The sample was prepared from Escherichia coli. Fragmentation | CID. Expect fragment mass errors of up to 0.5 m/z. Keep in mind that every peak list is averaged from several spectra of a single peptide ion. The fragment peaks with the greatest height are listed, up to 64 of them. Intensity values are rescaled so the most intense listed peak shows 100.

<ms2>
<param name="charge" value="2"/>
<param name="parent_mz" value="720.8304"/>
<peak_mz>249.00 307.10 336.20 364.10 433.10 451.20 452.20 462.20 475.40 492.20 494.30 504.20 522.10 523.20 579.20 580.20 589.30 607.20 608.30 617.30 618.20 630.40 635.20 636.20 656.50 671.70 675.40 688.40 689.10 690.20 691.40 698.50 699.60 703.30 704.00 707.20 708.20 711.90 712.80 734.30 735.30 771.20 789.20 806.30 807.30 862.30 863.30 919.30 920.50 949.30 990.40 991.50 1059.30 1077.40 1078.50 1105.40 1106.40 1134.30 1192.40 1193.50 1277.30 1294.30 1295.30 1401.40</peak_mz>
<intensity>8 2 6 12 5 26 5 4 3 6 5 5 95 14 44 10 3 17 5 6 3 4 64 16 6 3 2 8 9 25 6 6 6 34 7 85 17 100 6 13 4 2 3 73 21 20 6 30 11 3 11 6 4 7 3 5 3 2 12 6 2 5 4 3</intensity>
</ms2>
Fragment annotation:
mz,ion
711.90,parent-H2O^2
522.10,b5
707.20,y6
806.30,y7
635.20,b6
579.20,y5
919.30,y8
451.20,b4 or y8-H2O^2
690.20,y6-NH3
807.30,y7 13C
862.30,b8
607.20,a6
708.20,y6 13C
636.20,b6 13C
523.20,b5 13C
734.30,b7
1192.40,y11
364.10,y3
990.40,y9
580.20,y5 13C
249.00,b2
1077.40,b10
617.30,b6-H2O
863.30,b8 13C
991.50,y9 13C
492.20,y4
1193.50,y11 13C
1105.40,y10
504.20,b5-H2O
433.10,b4-H2O
735.30,b7 13C
1059.30,b10-H2O
1078.50,b10 13C
949.30,b9
789.20,y7-NH3
1134.30,b11
307.10,y2
Rank 1: Q(pyro)HSDALVQSQGC(cam)K
Estimated confidence: 99%
Alternatives: none in contention
Mods: cyclisation to pyroglutamate on Q1 and carbamidomethylation on C12 | Monoisotopic mass: 1439.6463 Da | Bond coverage: 10 of 12 | From protein: Uncharacterized HTH-type transcriptional regulator YdcI (ydcI, P77171) | Position in protein: 213-225 | Residues the ladder does not order: Q1-H2, C12-K13